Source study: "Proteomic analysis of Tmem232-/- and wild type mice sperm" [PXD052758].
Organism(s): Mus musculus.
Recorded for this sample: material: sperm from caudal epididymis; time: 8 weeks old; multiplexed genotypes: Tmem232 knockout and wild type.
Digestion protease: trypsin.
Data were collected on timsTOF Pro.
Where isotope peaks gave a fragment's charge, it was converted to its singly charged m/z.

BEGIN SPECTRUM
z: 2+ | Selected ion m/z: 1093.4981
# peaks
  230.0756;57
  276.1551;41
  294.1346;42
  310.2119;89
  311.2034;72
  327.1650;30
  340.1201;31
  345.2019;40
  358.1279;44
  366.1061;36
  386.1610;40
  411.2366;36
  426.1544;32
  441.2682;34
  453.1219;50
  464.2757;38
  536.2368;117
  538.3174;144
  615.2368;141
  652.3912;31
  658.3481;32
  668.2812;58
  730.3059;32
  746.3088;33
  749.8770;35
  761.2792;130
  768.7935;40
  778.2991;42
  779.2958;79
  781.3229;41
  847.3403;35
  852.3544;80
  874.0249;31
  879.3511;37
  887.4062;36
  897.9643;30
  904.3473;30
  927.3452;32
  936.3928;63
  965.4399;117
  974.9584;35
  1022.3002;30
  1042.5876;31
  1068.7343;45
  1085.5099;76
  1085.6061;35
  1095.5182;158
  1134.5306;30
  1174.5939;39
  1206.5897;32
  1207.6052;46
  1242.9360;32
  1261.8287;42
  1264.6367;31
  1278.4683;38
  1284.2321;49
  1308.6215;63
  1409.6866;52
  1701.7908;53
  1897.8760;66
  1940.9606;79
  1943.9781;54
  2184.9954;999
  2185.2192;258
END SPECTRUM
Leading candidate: DNQEQYTTIQIANMMEEK
Chance of being right: 99%
Modifications: none
Monoisotopic mass: 2184.9667 Da
Mass error: +6.8 ppm
Bond coverage: 10 of 17
Stretches of unproven order: D1-N2, Q3-Q5, I9-Q10, N13-M14, M15-E16, E17-K18
Peak assignments: {"230.0756": "b2", "276.1551": "y2", "340.1201": "b3-H2O", "536.2368": "y4", "615.2368": "b5", "761.2792": "b6-NH3", "778.2991": "b6", "781.3229": "y6", "852.3544": "y7", "879.3511": "b7", "965.4399": "y8", "1206.5897": "y10"}